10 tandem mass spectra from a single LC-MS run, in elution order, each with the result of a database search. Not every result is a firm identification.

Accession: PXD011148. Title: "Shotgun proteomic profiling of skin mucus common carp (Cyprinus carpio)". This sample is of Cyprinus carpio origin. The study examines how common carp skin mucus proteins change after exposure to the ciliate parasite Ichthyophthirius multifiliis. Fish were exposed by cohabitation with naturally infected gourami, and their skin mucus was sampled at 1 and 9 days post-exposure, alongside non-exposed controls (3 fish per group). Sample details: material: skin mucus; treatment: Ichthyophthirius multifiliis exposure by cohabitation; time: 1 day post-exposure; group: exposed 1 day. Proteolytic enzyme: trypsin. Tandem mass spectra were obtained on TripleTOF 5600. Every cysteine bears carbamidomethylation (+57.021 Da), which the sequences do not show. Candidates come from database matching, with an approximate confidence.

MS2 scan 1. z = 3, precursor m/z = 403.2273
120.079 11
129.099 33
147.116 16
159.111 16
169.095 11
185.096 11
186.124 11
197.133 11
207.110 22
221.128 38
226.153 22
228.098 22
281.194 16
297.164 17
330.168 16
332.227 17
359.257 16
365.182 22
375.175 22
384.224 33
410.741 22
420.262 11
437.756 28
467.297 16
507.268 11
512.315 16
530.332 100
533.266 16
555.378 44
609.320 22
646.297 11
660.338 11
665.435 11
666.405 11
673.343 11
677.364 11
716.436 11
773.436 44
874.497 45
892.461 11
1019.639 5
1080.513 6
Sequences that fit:
1. VSFTGSVPTGKK	high, 90%
Molecular formula: C54H90N14O17 | Precursor error: -0.6 ppm | Intensity explained: 35%
Assigned peaks:
y3: 332.227
y5: 530.332
y7: 716.436
y9: 874.497
y9++: 437.756
y5-H2O: 512.315
b2-H2O: 169.095
b7-H2O: 660.338
a2: 159.111
int PTGK: 384.224
F immonium: 120.079

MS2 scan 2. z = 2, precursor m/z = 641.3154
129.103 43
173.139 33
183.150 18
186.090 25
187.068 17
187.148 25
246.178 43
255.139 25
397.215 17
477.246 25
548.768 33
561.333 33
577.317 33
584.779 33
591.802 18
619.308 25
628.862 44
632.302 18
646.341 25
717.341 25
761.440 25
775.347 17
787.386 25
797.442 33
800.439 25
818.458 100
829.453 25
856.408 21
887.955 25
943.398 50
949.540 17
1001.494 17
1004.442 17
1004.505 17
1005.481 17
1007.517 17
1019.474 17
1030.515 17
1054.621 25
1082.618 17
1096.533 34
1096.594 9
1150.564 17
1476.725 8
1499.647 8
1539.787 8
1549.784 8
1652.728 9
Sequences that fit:
1. GQMM[Oxidation]GTVTVDVK	moderate, 70%
2. GQM[Oxidation]MGTVTVDVK	very low, 20%
Positional isomers that this scan does not fully resolve.
Assigned peaks, assuming the first:
y2: 246.178
y5: 561.333
y7: 761.440
y8: 818.458
y10: 1096.533
y10++: 548.768
b2: 186.090
y1-H2O: 129.103
y8-H2O: 800.439
p-H2O++: 632.302

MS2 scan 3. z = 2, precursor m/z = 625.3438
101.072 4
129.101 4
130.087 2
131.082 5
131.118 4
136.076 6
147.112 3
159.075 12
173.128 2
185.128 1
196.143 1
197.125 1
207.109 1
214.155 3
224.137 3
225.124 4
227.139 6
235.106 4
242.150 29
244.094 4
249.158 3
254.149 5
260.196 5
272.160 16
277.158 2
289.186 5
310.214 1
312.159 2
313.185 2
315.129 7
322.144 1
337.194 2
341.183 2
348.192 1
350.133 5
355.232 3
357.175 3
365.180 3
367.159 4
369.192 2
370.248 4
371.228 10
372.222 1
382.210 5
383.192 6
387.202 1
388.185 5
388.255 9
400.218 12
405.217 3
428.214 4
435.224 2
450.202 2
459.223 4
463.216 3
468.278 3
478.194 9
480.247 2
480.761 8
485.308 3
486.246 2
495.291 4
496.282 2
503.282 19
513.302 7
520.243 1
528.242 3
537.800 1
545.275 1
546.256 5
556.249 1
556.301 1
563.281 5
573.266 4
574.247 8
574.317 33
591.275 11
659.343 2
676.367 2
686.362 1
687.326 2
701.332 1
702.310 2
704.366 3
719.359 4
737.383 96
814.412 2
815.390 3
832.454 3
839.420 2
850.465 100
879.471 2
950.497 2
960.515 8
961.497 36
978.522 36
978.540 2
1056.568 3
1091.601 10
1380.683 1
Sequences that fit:
1. SALQLYADQLK	very high, 99%
Molecular formula: C56H92N14O18 | Precursor error: +1.3 ppm | Intensity explained: 80% | Protein match: Apolipoprotein A-Ib (LOC109093190, A0A8C1JCT3) | Position in protein: 46-56
Assigned peaks:
y1: 147.112
y2: 260.196
y3: 388.255
y4: 503.282
y5: 574.317
y6: 737.383
y6++: 369.192
y7: 850.465
y8: 978.522
y9: 1091.601
b2: 159.075
b3: 272.160
b4: 400.218
b5: 513.302
b6: 676.367
y1-H2O: 129.101
y1-NH3: 130.087
y3-NH3: 371.228
y5-H2O: 556.301
y6-H2O: 719.359
y7-H2O: 832.454
y8-H2O: 960.515
y8-NH3: 961.497
y8-H2O++: 480.761
y9-NH3++: 537.800
b3-H2O: 254.149
b4-H2O: 382.210
b4-NH3: 383.192
b5-H2O: 495.291
b5-NH3: 496.282
b6-NH3: 659.343
a2: 131.082
a4: 372.222
a5: 485.308
int AL: 185.128
int LQ-CO: 214.155
int YA: 235.106
int LQ: 242.150
int DQ: 244.094
int ALQ: 313.185
int ADQ: 315.129
int LYA: 348.192
int YAD: 350.133
int LQL: 355.232
int DQL: 357.175
int ADQL: 428.214
int LYAD: 463.216
int YADQ: 478.194
Q immonium: 101.072
Y immonium: 136.076

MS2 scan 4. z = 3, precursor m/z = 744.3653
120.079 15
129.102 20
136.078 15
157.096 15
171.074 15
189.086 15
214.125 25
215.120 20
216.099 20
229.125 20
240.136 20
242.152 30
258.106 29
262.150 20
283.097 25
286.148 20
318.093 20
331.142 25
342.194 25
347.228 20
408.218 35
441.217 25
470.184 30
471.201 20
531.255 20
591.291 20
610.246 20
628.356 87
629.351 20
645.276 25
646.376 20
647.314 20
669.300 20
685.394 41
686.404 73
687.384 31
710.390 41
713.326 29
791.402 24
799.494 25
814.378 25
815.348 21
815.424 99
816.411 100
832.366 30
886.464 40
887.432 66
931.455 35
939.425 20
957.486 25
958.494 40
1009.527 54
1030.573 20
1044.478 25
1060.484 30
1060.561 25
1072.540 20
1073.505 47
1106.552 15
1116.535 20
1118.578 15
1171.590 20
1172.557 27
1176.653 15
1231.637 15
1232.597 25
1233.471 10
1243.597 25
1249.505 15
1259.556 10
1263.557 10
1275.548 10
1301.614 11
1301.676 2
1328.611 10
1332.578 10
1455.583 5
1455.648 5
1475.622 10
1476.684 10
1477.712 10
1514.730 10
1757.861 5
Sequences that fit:
1. AQM[Oxidation]SGQVNVEVDAAPQQDLSK	high, 90%
Molecular formula: C91H151N27O36S | Precursor error: +9.2 ppm | Intensity explained: 17%
Assigned peaks:
y3: 347.228
y7: 815.424
y7++: 408.218
y8: 886.464
y9: 957.486
y10: 1072.540
y11: 1171.590
b8: 832.366
b10: 1060.484
y1-H2O: 129.102
b8-NH3: 815.348

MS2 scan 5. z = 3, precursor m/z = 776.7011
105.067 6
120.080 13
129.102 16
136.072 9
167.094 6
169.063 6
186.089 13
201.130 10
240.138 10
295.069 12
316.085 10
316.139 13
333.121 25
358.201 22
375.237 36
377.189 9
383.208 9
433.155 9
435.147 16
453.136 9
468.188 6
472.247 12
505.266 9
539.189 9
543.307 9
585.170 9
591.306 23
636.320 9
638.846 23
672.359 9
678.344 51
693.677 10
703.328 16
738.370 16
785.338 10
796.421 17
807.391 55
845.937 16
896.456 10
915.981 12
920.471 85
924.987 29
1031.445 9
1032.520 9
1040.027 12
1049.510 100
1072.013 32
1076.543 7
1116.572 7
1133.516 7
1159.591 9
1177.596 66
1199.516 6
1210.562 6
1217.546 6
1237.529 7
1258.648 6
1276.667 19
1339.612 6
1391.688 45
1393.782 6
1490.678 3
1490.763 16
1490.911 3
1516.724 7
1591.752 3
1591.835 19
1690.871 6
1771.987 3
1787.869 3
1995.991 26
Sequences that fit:
1. GQM[Oxidation]M[Oxidation]GTVTVDVKEIESTDLSR	high, 90%
Molecular formula: C94H162N26O38S2 | Precursor error: -7.3 ppm | Intensity explained: 66%
Assigned peaks:
y3: 375.237
y5: 591.306
y6: 678.344
y7: 807.391
y8: 920.471
y9: 1049.510
y10: 1177.596
y11: 1276.667
y11++: 638.846
y12: 1391.688
y13: 1490.763
y14: 1591.835
y14++: 796.421
y15: 1690.871
y15++: 845.937
y16++: 896.456
y17++: 924.987
y18: 1995.991
y19++: 1072.013
b2: 186.089
b3: 333.121
y4-H2O: 472.247
y10-H2O: 1159.591
y11-H2O: 1258.648
y17-H2O++: 915.981
b2-NH3: 169.063
b11-H2O: 1133.516
int ESTD: 433.155

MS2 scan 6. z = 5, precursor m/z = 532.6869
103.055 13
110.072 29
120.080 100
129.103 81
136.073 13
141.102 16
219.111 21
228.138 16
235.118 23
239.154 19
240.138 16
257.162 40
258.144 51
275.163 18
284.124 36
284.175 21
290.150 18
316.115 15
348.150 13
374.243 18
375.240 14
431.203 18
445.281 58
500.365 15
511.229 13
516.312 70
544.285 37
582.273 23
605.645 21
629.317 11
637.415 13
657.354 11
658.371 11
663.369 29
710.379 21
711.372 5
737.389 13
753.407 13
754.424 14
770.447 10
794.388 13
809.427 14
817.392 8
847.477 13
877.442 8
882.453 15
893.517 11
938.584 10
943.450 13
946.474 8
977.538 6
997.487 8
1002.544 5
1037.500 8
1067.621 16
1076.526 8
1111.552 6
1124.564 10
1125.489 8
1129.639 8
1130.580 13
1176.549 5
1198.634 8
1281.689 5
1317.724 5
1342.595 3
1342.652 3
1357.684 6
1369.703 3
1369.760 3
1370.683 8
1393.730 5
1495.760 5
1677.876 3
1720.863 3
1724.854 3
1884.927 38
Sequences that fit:
1. KKM[Oxidation]NELGEEVKPHFEAIFAAVQK	low, 60%
2. anything else	low, 40%
Assigned peaks:
y3: 374.243
y4: 445.281
y5: 516.312
b2++: 129.103
b8: 946.474
y2-H2O: 257.162
y2-NH3: 258.144
b5-H2O: 629.317
int FAA: 290.150
int GEE: 316.115
int PHFEA: 582.273
H immonium: 110.072
F immonium: 120.080

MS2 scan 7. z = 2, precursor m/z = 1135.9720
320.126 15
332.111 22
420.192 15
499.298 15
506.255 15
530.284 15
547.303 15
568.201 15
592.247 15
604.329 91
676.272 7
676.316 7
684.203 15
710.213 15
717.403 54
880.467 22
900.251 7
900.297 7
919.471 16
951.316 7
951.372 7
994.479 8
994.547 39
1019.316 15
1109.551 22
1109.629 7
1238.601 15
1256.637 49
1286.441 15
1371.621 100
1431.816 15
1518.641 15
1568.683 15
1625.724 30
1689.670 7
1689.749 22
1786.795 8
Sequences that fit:
1. YSDESGNM[Oxidation]DFDNYIGCLVR	high, 90%
Molecular formula: C95H139N25O36S2 | Precursor error: +1.7 ppm | Intensity explained: 49%
Assigned peaks:
y4: 547.303
y5: 604.329
y6: 717.403
y7: 880.467
y9: 1109.551
y11: 1371.621
y14: 1689.749
b8: 900.297
y4-NH3: 530.284
y10-H2O: 1238.601
int SDE: 332.111

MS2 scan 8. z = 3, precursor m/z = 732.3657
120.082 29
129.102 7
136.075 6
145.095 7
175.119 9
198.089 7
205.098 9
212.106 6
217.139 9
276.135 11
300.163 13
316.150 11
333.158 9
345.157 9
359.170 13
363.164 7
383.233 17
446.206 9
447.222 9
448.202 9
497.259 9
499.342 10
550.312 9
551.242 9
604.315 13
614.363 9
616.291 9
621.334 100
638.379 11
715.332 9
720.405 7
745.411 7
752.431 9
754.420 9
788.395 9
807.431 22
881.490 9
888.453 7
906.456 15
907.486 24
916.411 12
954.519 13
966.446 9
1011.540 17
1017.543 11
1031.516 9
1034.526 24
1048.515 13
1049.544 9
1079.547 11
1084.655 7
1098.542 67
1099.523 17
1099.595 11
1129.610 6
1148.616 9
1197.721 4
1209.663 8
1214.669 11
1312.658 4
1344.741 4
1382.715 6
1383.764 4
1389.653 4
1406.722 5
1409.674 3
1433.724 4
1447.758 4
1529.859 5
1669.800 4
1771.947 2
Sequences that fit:
1. SAFQSSFQTISGFSVPYVSR	high, 90%
Molecular formula: C100H147N25O31 | Precursor error: +2.6 ppm | Intensity explained: 39%
Assigned peaks:
y1: 175.119
y5: 621.334
y6: 720.405
y7: 807.431
y8: 954.519
y9: 1011.540
y10: 1098.542
y5-NH3: 604.315
y9-H2O++: 497.259
b9-H2O: 966.446
int FQS-H2O: 345.157
int FQS: 363.164
int SVPY: 447.222
F immonium: 120.082
Y immonium: 136.075

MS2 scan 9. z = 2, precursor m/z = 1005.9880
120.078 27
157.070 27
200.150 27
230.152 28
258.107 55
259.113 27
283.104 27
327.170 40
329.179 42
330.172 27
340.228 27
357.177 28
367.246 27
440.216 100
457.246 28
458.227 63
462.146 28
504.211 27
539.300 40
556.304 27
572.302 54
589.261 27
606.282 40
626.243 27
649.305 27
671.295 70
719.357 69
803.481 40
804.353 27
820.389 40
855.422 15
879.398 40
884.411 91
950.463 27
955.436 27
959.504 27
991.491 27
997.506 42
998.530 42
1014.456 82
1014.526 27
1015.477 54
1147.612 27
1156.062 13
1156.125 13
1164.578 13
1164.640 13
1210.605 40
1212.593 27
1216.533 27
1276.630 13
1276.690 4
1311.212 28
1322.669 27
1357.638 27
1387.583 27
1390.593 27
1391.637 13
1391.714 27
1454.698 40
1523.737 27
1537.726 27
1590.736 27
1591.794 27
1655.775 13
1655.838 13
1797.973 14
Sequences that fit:
1. [Acetyl]-ASGVTVDENVLTIFNDM[Oxidation]K	high, 90%
Molecular formula: C86H139N21O32S | Precursor error: -0.1 ppm | Intensity explained: 30%
Assigned peaks:
y7: 884.411
y8: 997.506
y10: 1210.605
y12: 1454.698
b3: 258.107
b4: 357.177
b5: 458.227
b10: 1014.456
y5-CH4SO: 606.282
b5-H2O: 440.216
a4: 329.179
F immonium: 120.078

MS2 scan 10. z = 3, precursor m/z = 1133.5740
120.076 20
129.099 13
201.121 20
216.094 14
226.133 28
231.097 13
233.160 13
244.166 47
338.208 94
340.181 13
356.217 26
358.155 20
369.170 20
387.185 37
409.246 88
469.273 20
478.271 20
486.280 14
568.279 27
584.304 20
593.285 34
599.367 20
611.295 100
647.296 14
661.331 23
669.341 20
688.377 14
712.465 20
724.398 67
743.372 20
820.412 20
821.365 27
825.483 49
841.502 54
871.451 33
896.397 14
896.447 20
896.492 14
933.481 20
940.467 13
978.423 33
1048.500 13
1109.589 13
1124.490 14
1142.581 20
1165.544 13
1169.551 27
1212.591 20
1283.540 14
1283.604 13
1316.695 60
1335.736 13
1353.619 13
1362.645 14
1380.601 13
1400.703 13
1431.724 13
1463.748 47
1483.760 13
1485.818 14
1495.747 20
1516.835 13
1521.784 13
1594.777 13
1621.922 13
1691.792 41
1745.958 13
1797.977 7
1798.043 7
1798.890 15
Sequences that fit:
1. [Gln->pyro-Glu]-QILASDLFSSAAFGGKDLMFSDATTELIELPK	high, 90%
Molecular formula: C154H240N34O50S | Precursor error: -0.0 ppm | Intensity explained: 51%
Assigned peaks:
y2: 244.166
y5: 599.367
y6: 712.465
y7: 841.502
y12: 1316.695
y13: 1463.748
y14: 1594.777
y28++: 1495.747
b3: 338.208
b4: 409.246
b6: 611.295
b7: 724.398
b8: 871.451
y4-NH3: 469.273
y23-NH3++: 1212.591
b5-H2O: 478.271
b6-H2O: 593.285
b9-H2O: 940.467
b23-H2O++: 1169.551
int TE: 231.097
int ELI: 356.217
int LASD: 387.185